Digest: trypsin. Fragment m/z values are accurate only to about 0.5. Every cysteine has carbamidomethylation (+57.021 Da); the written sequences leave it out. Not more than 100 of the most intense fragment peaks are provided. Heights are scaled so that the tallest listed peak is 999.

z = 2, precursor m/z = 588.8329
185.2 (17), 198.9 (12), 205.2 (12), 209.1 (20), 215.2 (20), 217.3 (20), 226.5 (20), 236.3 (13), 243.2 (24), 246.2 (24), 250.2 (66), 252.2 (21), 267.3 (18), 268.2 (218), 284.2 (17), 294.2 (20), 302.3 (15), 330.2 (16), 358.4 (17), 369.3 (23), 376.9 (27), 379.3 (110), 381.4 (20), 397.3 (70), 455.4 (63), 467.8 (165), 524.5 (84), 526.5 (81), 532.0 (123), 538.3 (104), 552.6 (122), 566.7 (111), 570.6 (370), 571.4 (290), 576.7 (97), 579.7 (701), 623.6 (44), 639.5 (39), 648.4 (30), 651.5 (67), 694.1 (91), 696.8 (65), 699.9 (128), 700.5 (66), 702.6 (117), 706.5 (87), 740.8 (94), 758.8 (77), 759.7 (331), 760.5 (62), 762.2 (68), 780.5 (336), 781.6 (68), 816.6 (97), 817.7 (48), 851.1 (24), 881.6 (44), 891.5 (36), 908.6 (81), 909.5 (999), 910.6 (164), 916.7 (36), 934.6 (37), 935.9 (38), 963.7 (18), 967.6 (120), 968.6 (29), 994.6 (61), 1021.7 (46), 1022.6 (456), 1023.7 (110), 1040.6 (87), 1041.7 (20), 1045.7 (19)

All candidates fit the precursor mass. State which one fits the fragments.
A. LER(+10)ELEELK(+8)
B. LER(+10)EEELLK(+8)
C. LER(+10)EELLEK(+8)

A fits best. Matched fragment ions of the b and y series: 14 for A, 11 for B and 10 for C.

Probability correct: 99%
Peak identities:
m/z 268.2: y2
m/z 397.3: y3
m/z 526.5: y4
m/z 639.5: y5
m/z 934.6: y7
m/z 467.8: y7(2+)
m/z 243.2: b2
m/z 538.3: b4
m/z 651.5: b5
m/z 780.5: b6
m/z 909.5: b7
m/z 1022.6: b8
m/z 250.2: y2-18
m/z 379.3: y3-18
m/z 916.7: y7-18
m/z 1045.7: y8-18
m/z 891.5: b7-18
m/z 215.2: a2
m/z 381.4: a3
m/z 881.6: a7
m/z 994.6: a8
m/z 579.7: parent-18(2+)
m/z 781.6: b6 M+1
m/z 910.6: b7 M+1
m/z 1023.7: b8 M+1